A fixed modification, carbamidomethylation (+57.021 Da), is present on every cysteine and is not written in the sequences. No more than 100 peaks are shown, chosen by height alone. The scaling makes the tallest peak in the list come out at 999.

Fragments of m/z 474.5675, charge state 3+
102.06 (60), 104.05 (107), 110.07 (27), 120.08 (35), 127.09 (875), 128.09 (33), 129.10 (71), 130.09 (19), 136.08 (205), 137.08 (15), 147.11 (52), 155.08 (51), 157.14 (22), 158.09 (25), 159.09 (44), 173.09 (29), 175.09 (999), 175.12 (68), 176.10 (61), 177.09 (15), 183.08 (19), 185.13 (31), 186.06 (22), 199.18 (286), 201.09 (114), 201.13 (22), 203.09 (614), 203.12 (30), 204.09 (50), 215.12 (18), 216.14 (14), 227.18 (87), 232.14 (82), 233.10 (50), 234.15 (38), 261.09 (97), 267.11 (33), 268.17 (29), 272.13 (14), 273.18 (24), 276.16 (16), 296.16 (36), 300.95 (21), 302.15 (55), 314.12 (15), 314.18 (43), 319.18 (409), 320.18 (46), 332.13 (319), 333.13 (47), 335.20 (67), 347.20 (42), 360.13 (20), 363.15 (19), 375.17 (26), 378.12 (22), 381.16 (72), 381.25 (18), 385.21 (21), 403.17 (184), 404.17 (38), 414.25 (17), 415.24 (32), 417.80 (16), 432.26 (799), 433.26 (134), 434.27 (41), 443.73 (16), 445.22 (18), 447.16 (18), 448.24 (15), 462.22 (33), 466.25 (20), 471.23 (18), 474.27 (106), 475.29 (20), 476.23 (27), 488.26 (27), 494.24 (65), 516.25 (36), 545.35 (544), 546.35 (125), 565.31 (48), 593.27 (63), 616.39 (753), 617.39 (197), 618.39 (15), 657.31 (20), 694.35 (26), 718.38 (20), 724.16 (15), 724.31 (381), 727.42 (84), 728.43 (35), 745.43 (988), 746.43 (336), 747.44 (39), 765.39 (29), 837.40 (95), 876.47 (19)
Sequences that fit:
* EHNIYAEMVTSK | 90%
Precursor mass error: +10.5 ppm; Intensity explained: 9%; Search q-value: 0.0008; Protein's organism: Carnobacterium divergens; Observed mass: 1420.681 Da; Residues the ladder does not order: E1-H2, M8-V9
Fragment matches: a1 at 102.06; immonium M at 104.05; immonium H at 110.07; y1-H2O at 129.10; y1-NH3 at 130.09; immonium Y at 136.08; immonium Y isotope at 137.08; y1 at 147.11; y2-H2O at 216.14; y2 at 234.15; b2 at 267.11; y3 at 335.20; b3-H2O at 363.15; b3 at 381.16; a4 at 466.25; b4-H2O at 476.23; b4 at 494.24; y5 at 565.31; b5 at 657.31; y6 at 694.35; y7 at 765.39
Further peaks fit a co-eluting peptide: AMEAIISGR, charge 2, m/z 474.26; its peaks: y1 at 175.12; b2 at 203.09; y2 at 232.14; y3 at 319.18; b3 at 332.13; b4 at 403.17; y4 at 432.26; b5 at 516.25; y5 at 545.35; y6 at 616.39; y7 at 745.43; y8 at 876.47

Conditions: The sample: material: bacterial cells; medium: meat simulation medium; time: exponential growth phase. The peptides come from proteins digested with trypsin. Spectra were acquired by HCD fragmentation; the instrument was Q Exactive HF-X.